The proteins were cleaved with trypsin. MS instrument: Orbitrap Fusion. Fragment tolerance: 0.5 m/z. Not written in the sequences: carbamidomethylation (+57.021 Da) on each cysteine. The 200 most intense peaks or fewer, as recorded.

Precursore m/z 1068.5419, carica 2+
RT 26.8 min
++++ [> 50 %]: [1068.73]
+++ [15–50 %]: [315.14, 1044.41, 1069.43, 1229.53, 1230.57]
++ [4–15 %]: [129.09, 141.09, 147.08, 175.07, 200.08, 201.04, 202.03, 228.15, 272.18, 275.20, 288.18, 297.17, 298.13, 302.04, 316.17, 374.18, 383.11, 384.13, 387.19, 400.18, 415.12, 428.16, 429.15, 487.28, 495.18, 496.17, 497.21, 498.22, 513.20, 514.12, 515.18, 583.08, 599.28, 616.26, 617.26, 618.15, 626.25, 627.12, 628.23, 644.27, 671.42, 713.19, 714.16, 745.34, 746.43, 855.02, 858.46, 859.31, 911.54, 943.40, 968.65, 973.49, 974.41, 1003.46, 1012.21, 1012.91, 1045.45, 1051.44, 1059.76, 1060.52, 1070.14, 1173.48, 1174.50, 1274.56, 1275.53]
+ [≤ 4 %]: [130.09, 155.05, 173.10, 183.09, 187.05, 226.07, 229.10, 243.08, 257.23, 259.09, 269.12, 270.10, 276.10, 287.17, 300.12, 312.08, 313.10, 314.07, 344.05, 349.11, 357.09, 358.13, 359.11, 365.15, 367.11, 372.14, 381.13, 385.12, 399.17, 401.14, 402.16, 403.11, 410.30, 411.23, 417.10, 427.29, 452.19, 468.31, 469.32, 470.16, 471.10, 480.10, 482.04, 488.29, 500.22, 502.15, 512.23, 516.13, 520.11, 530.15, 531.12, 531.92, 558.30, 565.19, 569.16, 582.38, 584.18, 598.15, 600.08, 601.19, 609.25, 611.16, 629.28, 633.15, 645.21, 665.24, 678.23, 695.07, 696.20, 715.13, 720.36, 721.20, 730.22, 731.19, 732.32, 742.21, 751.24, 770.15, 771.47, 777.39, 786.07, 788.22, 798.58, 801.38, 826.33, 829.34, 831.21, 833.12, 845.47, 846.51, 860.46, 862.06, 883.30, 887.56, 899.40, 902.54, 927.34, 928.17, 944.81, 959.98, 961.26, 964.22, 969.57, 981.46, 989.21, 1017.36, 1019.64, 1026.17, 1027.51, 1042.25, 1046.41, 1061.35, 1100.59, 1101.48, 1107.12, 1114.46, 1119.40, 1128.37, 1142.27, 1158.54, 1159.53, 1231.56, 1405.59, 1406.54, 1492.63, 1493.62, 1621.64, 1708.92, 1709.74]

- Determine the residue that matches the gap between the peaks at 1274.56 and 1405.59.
  The separation is 131.03, consistent with methionine (M) at residue mass 131.04.

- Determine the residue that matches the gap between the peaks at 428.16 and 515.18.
  The gap is 87.02, which matches serine (S), residue mass 87.03.

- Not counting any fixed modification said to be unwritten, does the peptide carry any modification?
  Negative.

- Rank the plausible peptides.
  1. ISNLSESMTEADLEELVKK (99%)

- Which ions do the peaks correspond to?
  147.08 (y1), 275.20 (y2), 374.18 (y3), 487.28 (y4), 745.34 (y6), 858.46 (y7), 973.49 (y8), 1044.41 (y9), 1173.48 (y10), 1274.56 (y11), 1405.59 (y12), 1492.63 (y13), 1621.64 (y14), 855.02 (y15^2+), 911.54 (y16^2+), 968.65 (y17^2+), 201.04 (b2), 315.14 (b3), 428.16 (b4), 515.18 (b5), 644.27 (b6), 731.19 (b7), 129.09 (y1-H2O), 257.23 (y2-H2O), 599.28 (y5-NH3), 1027.51 (y9-NH3), 183.09 (b2-H2O), 297.17 (b3-H2O), 411.23 (b4-NH3), 497.21 (b5-H2O), 626.25 (b6-H2O), 713.19 (b7-H2O), 173.10 (a2), 287.17 (a3), 400.18 (a4), 616.26 (y5 or a6), 1059.76 (prec-H2O^2+), 488.29 (y4 isotope), 516.13 (b5 isotope), 645.21 (b6 isotope), 859.31 (y7 isotope), 974.41 (y8 isotope), 1045.45 (y9 isotope), 1275.53 (y11 isotope), 1493.62 (y13 isotope)

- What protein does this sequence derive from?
  Eukaryotic translation initiation factor 3 subunit G-1 (eIF3g1, Q9W4X7, Drosophila melanogaster), residues 192 to 210.